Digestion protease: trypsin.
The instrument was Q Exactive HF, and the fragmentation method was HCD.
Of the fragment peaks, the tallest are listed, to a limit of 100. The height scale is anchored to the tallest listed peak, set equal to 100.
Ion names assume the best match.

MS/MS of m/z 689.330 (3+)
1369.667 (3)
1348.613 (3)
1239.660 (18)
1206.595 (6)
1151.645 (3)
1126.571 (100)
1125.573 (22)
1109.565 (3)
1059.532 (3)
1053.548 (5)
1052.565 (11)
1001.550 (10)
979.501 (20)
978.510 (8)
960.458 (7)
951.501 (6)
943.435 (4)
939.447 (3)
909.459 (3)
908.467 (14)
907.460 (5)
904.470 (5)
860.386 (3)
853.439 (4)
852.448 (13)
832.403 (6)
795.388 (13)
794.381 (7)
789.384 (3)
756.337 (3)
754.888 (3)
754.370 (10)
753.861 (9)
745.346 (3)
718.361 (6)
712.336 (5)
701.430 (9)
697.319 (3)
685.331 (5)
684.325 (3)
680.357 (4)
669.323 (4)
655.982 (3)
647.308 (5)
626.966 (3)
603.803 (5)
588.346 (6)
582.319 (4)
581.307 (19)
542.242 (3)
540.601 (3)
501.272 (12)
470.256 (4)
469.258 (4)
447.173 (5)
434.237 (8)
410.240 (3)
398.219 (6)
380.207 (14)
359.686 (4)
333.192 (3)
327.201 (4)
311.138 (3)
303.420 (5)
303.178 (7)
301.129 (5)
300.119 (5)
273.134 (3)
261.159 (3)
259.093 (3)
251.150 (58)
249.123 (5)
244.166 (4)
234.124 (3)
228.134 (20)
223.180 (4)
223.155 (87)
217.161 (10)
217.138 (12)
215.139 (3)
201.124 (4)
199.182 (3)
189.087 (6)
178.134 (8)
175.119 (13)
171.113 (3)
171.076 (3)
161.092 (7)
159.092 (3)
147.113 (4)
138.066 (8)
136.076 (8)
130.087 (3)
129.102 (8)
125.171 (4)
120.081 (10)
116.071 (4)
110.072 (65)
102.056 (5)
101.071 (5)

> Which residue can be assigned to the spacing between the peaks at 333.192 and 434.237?
The separation is 101.045, consistent with threonine (T) at residue mass 101.048.

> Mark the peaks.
[(175.119, "y(1) +R"), (333.192, "y(3) +SA"), (434.237, "y(4) +T"), (581.307, "y(5) +F"), (718.361, "y(6) +H"), (359.686, "y(6) 2+"), (832.403, "y(7) +N"), (960.458, "y(8) +Q"), (1059.532, "y(9) +V"), (1206.595, "y(10) +F"), (603.803, "y(10) 2+"), (1369.667, "y(11) +Y"), (685.331, "y(11) 2+"), (753.861, "y(12) 2+ +H"), (939.447, "y(15) 2+ +EEL"), (189.087, "b(2) +TS"), (447.173, "b(4) +EE"), (697.319, "b(6) +LH"), (860.386, "b(7) +Y"), (1348.613, "b(11)"), (943.435, "y(8)-NH3"), (745.346, "y(12)-NH3 2+"), (171.076, "b(2)-H2O"), (300.119, "b(3)-H2O"), (542.242, "b(5)-H2O"), (161.092, "a(2)"), (669.323, "a(6)"), (101.071, "immonium Q"), (102.056, "immonium E"), (110.072, "immonium H"), (120.081, "immonium F"), (136.076, "immonium Y")]

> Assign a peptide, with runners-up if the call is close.
TSEELHYFVQNHFTSAR (0.99)